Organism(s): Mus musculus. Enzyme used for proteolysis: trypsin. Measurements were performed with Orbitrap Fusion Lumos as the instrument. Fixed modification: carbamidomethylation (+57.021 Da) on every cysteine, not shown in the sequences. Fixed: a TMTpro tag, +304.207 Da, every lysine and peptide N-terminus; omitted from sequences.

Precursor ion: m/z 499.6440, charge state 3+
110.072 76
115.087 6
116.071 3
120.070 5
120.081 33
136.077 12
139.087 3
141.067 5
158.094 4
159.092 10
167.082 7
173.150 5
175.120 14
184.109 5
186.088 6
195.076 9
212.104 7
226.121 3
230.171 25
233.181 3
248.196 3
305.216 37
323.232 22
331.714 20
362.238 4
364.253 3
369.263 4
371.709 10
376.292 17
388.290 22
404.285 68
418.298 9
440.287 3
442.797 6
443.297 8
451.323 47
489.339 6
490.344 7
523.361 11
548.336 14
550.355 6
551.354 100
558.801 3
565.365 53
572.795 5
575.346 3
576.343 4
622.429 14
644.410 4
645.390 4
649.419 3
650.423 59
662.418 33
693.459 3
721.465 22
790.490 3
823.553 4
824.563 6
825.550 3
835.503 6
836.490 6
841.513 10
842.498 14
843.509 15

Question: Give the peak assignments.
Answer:
mz,ion
120.081,imm(F)
158.094,int. AN-CO
184.109,int. NP-CO
186.088,int. AN
212.104,int. NP
305.216,intact tag
331.714,y_3^2+
376.292,a_1
404.285,b_1
451.323,y_1
523.361,a_2
548.336,y_2-NH3
551.354,b_2
565.365,y_2
622.429,a_3
644.410,y_3-H2O
645.390,y_3-NH3
650.423,b_3
662.418,y_3
721.465,b_4
835.503,b_5

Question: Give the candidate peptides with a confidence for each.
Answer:
  VFVANPNK (0.99)

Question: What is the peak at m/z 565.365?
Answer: The peak at m/z 565.365 is the ion y_2, which here means the last 2 residues (NK), charge 1+.